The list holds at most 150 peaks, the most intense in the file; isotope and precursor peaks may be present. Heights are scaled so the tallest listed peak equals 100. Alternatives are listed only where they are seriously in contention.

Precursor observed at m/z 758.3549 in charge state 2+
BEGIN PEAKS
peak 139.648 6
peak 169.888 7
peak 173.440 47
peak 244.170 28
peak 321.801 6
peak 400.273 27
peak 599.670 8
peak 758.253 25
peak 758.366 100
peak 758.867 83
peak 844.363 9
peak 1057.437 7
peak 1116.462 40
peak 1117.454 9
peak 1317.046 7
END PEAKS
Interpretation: RAAEEEDEADPKR
Confidence: about even
Not ruled out: none found
Observed mass: 1514.695 Da
Fragment ions: 1116.462: b10; 400.273: y3

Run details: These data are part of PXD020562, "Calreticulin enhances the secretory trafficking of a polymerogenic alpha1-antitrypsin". Sample organism: Homo sapiens. Experimental condition: strain: Huh7.5; material: hepatoma cells; treatment: transfected with eYFP-ATZ; extract: GFP-Trap pull-down of eYFP-ATZ. The protease here was trypsin. MS2 fragmentation method: HCD.